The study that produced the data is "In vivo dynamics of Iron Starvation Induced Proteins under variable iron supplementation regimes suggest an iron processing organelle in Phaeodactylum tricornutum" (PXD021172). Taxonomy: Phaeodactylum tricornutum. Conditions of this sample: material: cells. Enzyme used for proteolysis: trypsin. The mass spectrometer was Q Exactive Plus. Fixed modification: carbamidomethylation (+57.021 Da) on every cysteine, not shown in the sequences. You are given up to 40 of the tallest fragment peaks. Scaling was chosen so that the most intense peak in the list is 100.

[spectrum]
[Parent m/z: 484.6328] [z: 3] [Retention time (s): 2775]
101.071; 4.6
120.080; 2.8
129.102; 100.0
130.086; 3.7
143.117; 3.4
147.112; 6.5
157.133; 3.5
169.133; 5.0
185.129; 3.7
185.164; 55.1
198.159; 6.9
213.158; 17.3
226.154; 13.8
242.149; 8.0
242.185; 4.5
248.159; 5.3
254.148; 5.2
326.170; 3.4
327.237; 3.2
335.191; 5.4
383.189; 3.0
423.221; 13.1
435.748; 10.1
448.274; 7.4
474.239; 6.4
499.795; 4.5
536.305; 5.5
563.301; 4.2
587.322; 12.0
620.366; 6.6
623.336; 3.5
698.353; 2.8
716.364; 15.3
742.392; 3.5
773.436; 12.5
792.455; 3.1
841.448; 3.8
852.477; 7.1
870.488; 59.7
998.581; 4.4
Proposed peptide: VLAGIKPPLDLSTK
Confidence: 99%
Mods: none | Calculated mass: 1450.8759 Da | Intensity explained: 84% | Backbone bonds with an ion: 9 of 13 | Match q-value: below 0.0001 | Protein's organism: Phaeodactylum tricornutum | Stretches of unproven order: V1-L2, A3-I5, P8-L9
Identified fragments:
mz,ion
147.112,y1
248.159,y2
335.191,y3
448.274,y4
563.301,y5
773.436,y7
870.488,y8
435.748,y8++
998.581,y9
499.795,y9++
620.366,y12++
213.158,b2
129.102,y1-H2O
130.086,y1-NH3
852.477,y8-H2O
185.164,a2
157.133,internal LA-CO
185.129,internal LA
198.159,internal KP-CO
226.154,internal KP
242.149,internal LAG
242.185,internal IK
326.170,internal PLD
423.221,internal PPLD
536.305,internal PPLDL
623.336,internal PPLDLS